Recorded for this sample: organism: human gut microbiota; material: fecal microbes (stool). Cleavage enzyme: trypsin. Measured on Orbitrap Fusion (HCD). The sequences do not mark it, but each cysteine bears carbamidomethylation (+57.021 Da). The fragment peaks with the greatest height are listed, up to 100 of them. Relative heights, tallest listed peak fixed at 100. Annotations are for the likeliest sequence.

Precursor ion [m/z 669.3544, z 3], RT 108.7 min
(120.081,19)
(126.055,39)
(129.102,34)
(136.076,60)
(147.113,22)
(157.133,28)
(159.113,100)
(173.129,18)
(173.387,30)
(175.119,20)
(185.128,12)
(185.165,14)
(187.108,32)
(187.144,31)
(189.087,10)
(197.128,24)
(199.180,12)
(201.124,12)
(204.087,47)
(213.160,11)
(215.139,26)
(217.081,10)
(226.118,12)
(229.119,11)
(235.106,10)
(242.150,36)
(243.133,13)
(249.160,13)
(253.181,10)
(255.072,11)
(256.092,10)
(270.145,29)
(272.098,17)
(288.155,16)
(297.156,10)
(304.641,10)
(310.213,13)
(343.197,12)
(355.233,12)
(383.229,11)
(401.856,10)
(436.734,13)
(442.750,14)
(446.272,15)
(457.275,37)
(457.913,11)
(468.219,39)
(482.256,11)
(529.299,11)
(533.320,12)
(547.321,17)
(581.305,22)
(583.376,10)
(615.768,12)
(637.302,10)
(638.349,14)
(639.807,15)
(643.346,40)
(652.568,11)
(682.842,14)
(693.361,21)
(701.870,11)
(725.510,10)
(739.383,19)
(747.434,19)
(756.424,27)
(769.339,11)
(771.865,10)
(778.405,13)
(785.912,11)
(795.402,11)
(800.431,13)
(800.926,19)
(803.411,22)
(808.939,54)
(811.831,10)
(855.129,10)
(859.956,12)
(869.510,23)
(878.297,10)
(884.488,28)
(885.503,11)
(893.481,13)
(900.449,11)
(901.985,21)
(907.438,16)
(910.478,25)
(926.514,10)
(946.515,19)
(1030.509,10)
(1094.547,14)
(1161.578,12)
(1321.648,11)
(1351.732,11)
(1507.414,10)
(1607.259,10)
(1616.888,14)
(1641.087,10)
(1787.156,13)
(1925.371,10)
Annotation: {"y1": 175.119, "y4": 446.272, "y5": 547.321, "y7": 747.434, "y8": 884.488, "y8++": 442.750, "y10++": 682.842, "y11++": 739.383, "y12++": 803.411, "y13++": 859.956, "y14++": 910.478, "b2": 187.108, "b3": 288.155, "b5": 529.299, "b3-H2O": 270.145, "b4-H2O": 383.229, "a2": 159.113, "TLQ internal": 343.197, "LQI internal": 355.233, "imm. Y": 136.076}
What it could be: {"SVTLQIYN[+203.0794]HSLTLSAR": "fairly confident"}
Chemical formula: C87H144N24O30 | Calculated monoisotopic mass: 2005.0480 Da | Precursor mass error: -3.3 ppm | Backbone bonds with an ion: 10 of 15 | Neutral mass: 2005.041 Da | Order not fixed by the main ion series: S1-V2, Y7-N8, S10-L11, L13-A15